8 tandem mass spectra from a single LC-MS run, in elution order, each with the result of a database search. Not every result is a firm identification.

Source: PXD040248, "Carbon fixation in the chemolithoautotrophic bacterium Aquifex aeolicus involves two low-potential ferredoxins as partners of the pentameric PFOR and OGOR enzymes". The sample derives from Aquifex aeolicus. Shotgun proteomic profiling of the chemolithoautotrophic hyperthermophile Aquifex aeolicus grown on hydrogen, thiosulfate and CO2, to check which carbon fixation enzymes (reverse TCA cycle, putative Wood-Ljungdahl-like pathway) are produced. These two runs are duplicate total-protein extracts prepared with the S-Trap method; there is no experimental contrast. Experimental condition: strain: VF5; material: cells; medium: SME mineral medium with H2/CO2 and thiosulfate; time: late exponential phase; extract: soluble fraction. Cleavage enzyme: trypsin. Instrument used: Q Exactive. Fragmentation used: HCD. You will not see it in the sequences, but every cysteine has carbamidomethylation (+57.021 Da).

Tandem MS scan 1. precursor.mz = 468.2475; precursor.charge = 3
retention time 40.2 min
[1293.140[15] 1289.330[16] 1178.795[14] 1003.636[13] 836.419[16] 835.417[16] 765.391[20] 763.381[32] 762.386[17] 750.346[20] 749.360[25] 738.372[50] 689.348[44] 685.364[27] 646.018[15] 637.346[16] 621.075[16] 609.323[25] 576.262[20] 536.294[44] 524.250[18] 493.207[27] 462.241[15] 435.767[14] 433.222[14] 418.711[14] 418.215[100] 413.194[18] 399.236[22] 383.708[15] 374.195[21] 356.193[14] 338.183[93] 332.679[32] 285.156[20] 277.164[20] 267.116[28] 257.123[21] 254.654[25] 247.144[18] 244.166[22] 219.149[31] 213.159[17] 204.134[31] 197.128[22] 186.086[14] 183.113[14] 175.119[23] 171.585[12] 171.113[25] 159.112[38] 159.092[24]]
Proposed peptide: REIHQTIADYR isolated at M+1
Probability correct: 0.99
Mods: none; Chemical formula: C60H96N20O19; Theoretical neutral mass: 1400.7161 Da; Measured neutral mass: 1401.721 Da (M+1 peak)
Annotated peaks: {"y1": 175.119, "y2": 338.183, "y4": 524.250, "y6": 738.372, "b3": 399.236, "b4": 536.294, "b5++": 332.679, "b6": 765.391, "b6-H2O++": 374.195, "precursor-NH3+++": 462.241}

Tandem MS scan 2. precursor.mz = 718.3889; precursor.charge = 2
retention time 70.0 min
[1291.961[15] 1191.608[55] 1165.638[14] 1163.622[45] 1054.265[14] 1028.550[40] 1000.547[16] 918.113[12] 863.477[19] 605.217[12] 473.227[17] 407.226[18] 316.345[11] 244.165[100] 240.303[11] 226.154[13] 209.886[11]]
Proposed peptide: VREPAVAGTFYPK isolated at M+1
Probability correct: 0.55
Measured neutral mass: 1434.763 Da (M+1 peak)
Annotated peaks: {"y2": 244.165, "y3": 407.226, "b10": 1028.550, "b11": 1191.608, "y2-H2O": 226.154, "b9-H2O": 863.477, "a11": 1163.622}

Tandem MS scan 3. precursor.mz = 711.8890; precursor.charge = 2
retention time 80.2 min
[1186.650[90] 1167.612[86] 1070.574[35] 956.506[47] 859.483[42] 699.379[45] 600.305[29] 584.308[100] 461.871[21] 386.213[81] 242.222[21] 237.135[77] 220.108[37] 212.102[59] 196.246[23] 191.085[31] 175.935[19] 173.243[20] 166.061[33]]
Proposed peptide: no reliable match
Measured neutral mass: 1421.763 Da

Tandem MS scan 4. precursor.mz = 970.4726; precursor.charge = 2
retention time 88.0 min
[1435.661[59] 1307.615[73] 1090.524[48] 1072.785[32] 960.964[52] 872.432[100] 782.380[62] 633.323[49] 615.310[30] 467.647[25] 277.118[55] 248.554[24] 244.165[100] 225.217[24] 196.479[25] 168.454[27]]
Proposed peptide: EFVKETDFAPVSESEPK isolated at M+1
Probability correct: 0.90
Mods: none; Chemical formula: C87H131N19O31; Theoretical neutral mass: 1937.9258 Da; Measured neutral mass: 1938.931 Da (M+1 peak)
Annotated peaks: {"y2": 244.165, "y8": 872.432, "y13": 1435.661, "y14++": 782.380, "b2": 277.118, "b5": 633.323, "b5-H2O": 615.310, "precursor-H2O++": 960.964}

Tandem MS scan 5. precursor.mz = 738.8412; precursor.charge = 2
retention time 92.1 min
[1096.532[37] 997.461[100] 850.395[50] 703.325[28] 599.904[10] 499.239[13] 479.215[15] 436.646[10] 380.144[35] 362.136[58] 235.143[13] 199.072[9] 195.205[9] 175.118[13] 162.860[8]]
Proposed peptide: DTYVFFNNHYR isolated at M+1
Probability correct: 0.99
Mods: none; Chemical formula: C69H90N18O19; Theoretical neutral mass: 1474.6630 Da; Measured neutral mass: 1475.668 Da (M+1 peak)
Annotated peaks: {"y1": 175.118, "y5": 703.325, "y6": 850.395, "y7": 997.461, "y7++": 499.239, "y8": 1096.532, "b3": 380.144, "b4": 479.215, "b2-H2O": 199.072, "b3-H2O": 362.136}

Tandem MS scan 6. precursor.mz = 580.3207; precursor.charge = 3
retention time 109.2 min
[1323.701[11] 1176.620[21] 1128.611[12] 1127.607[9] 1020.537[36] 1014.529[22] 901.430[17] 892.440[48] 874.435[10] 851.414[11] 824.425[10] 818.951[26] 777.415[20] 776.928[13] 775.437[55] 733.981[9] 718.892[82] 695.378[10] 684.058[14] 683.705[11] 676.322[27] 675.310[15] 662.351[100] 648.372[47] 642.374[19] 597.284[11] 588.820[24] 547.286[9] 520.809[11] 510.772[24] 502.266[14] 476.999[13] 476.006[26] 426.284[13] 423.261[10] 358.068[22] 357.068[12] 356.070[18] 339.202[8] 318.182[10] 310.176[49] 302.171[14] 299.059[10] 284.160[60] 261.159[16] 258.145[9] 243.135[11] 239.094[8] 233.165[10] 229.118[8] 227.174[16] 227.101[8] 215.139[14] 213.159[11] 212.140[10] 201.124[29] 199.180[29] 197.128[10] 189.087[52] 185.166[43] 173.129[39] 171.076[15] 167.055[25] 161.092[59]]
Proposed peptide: TSILFGVKDEPGALYK isolated at M+1
Probability correct: 0.99
Mods: none; Chemical formula: C81H128N18O24; Theoretical neutral mass: 1736.9349 Da; Measured neutral mass: 1737.940 Da (M+1 peak)
Annotated peaks: {"y2": 310.176, "y3": 423.261, "y6": 648.372, "y7": 777.415, "y8": 892.440, "y9": 1020.537, "y9++": 510.772, "y11": 1176.620, "y11++": 588.820, "y12": 1323.701, "y12++": 662.351, "y13++": 718.892, "y14++": 775.437, "y15++": 818.951, "b2": 189.087, "b3": 302.171, "y8-H2O": 874.435, "b2-H2O": 171.076, "b3-H2O": 284.160, "a2": 161.092, "int SI-CO": 173.129, "int IL-CO": 199.180, "int SI": 201.124, "int EP": 227.101, "int IL": 227.174, "int LF-CO": 233.165, "int LF": 261.159, "int LFG": 318.182, "int PGAL": 339.202, "int PGALY": 502.266}

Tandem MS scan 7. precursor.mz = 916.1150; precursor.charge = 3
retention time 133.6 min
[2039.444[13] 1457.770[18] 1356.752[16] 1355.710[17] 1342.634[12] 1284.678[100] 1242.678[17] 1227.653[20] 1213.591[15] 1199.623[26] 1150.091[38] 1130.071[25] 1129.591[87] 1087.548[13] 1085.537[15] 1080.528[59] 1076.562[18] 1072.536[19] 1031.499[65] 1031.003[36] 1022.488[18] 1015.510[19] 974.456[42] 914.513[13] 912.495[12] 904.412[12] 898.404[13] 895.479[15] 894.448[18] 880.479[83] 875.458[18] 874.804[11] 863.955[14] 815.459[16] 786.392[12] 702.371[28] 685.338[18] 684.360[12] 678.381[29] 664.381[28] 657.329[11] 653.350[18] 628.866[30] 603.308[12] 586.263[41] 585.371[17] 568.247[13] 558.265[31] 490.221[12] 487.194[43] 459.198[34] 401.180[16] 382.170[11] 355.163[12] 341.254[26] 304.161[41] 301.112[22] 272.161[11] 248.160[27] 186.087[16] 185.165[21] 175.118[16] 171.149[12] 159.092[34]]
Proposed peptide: GGADWVVLCDTNGGTLPHEIYEITK isolated at M+1
Probability correct: 0.99
Mods: only the fixed ones; Chemical formula: C121H185N31O40S; Theoretical neutral mass: 2744.3116 Da; Measured neutral mass: 2745.323 Da (M+1 peak)
Annotated peaks: {"y2": 248.160, "y5": 653.350, "y7": 895.479, "y9": 1129.591, "y10": 1242.678, "y13": 1457.770, "y14++": 786.392, "y16++": 894.448, "y17++": 974.456, "y18++": 1031.003, "y19++": 1080.528, "y20++": 1130.071, "b3": 186.087, "b4": 301.112, "b5": 487.194, "b6": 586.263, "b7": 685.338, "y8-NH3": 1015.510, "y18-NH3++": 1022.488, "b6-H2O": 568.247, "a5": 459.198, "a6": 558.265, "int GTL": 272.161, "int DWV": 401.180, "immonium W": 159.092, "y18++ isotope": 1031.499}

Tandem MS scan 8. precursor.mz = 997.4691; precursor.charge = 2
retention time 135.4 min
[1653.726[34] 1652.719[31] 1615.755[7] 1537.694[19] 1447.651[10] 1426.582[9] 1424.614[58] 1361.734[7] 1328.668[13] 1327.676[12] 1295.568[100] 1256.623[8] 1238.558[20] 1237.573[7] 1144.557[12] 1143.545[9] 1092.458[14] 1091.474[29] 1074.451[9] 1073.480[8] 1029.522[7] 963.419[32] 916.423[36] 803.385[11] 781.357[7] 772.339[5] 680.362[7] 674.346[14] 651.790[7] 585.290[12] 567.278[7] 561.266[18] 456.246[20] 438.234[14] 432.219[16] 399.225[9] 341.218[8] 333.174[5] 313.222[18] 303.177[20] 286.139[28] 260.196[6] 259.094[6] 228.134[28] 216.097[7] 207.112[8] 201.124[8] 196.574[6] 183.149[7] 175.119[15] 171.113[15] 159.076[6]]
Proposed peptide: GLGIDLEGFQCELEEQR isolated at M+1
Probability correct: 0.99
Mods: only the fixed ones; Chemical formula: C84H133N23O31S; Theoretical neutral mass: 1991.9259 Da; Measured neutral mass: 1992.924 Da (M+1 peak)
Annotated peaks: {"y1": 175.119, "y2": 303.177, "y3": 432.219, "y4": 561.266, "y5": 674.346, "y6": 803.385, "y7": 963.419, "y8": 1091.474, "y10": 1295.568, "y11": 1424.614, "y12": 1537.694, "y13": 1652.719, "b2": 171.113, "b3": 228.134, "b4": 341.218, "b5": 456.246, "y8-NH3": 1074.451, "b5-H2O": 438.234, "b7-H2O": 680.362, "a4": 313.222, "int EE": 259.094, "int GID": 286.139, "int LGID": 399.225, "y13 isotope": 1653.726}